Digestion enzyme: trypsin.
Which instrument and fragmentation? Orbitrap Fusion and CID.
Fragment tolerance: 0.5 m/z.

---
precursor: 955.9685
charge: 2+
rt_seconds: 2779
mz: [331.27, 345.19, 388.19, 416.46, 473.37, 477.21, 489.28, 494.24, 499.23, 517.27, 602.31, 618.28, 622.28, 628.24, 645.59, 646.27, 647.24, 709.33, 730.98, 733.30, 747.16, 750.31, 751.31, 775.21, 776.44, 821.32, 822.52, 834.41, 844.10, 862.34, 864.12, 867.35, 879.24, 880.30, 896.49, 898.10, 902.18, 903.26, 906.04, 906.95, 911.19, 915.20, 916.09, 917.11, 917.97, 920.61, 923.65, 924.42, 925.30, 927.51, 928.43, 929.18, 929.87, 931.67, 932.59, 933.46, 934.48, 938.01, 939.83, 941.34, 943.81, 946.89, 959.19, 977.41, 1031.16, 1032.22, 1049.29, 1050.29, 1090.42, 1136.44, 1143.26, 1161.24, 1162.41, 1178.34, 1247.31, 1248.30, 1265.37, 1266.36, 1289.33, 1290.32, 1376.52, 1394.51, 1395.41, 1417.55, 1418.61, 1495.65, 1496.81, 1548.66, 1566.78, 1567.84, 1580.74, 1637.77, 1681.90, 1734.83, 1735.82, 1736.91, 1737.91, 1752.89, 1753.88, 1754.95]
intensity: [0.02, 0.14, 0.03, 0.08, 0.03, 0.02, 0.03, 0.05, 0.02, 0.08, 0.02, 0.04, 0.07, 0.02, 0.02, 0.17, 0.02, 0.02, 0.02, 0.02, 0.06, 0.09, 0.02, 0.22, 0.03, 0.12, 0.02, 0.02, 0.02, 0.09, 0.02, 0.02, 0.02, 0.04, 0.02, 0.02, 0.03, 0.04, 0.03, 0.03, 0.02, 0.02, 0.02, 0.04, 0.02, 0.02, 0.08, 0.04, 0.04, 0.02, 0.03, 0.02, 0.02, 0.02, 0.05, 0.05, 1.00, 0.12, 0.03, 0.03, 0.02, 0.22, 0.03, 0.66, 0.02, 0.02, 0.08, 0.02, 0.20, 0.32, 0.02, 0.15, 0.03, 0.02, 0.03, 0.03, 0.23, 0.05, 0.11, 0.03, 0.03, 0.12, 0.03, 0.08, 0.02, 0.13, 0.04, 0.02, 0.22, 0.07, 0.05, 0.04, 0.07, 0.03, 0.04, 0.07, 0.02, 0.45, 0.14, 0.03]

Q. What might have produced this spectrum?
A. [TMT6plex]-DATEESDLAQQYGVR
Conf.: high, 99%

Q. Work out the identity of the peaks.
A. b1 = 345.19, a2 = 388.19, a3 = 489.28, y4 = 494.24, b3-H2O = 499.23, b3 = 517.27, a4 = 618.28, y5 = 622.28, b4-H2O = 628.24, b4 = 646.27, b4 isotope = 647.24, y6-NH3 = 733.30, a5 = 747.16, y6 = 750.31, y6 isotope = 751.31, b5 = 775.21, y7 = 821.32, a6 = 834.41, b6 = 862.34, y8 = 934.48, parent-H2O^2+ = 946.89, b7-H2O = 959.19, b7 = 977.41, b8 = 1090.42, y10 = 1136.44, b9 = 1161.24, b9 isotope = 1162.41, y11 = 1265.37, y11 isotope = 1266.36, b10 = 1289.33, b10 isotope = 1290.32, y12-H2O = 1376.52, y12 = 1394.51, y12 isotope = 1395.41, b11 = 1417.55, b11 isotope = 1418.61, y13 = 1495.65, y13 isotope = 1496.81, y14 = 1566.78, y14 isotope = 1567.84, b12 = 1580.74, b13 = 1637.77, b14 = 1736.91, b14 isotope = 1737.91

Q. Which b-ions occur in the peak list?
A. b1, b3, b4, b5, b6, b7, b8, b9, b10, b11, b12, b13 and b14.